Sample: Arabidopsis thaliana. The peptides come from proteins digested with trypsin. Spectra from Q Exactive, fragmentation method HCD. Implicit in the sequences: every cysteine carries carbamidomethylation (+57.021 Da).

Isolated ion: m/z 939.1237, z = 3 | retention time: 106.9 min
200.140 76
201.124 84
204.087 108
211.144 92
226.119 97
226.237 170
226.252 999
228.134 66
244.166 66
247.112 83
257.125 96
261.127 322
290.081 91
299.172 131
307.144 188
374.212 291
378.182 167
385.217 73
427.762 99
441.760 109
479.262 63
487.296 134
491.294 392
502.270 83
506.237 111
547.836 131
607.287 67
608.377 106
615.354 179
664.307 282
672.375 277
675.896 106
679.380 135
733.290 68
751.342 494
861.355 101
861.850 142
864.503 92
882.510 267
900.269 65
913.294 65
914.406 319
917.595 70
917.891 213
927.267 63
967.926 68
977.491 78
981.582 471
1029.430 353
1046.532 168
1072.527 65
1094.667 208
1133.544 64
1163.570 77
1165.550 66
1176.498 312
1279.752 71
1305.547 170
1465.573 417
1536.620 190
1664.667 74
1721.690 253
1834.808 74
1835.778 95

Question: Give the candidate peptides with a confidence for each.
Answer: IM(ox)ILGAGPIVIGQACEFDYSGTQACK - very strong

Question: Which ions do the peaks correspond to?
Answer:
  211.144 PI internal
  226.119 AGP internal
  257.125 GQA internal
  261.127 b2
  290.081 CE internal
  299.172 IGQ internal
  307.144 y2
  374.212 b3
  378.182 y3
  487.296 b4
  506.237 y4
  607.287 y5
  608.377 b7-CH4SO
  615.354 b6
  664.307 y6
  672.375 b7
  733.290 y12²⁺
  751.342 y7
  861.355 y15²⁺
  861.850 y15²⁺ 13C
  864.503 b9-H2O
  882.510 b9
  914.406 y8
  917.891 y16²⁺
  981.582 b10
  1029.430 y9
  1094.667 b11
  1176.498 y10
  1279.752 b13
  1305.547 y11
  1465.573 y12
  1536.620 y13
  1664.667 y14
  1721.690 y15

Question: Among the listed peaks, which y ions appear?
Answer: y2, y3, y4, y5, y6, y7, y8, y9, y10, y11, y12, y13, y14, y15 and y16.

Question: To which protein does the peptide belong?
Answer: Carbamoyl phosphate synthase arginine-specific large chain, chloroplastic (CARB, Q42601), residues 101 to 126 (not unique: other genes encoding it, 2).

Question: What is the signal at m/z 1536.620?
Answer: Identity of m/z 1536.620: y13 - the last 13 residues (ACEFDYSGTQACK), charge 1+.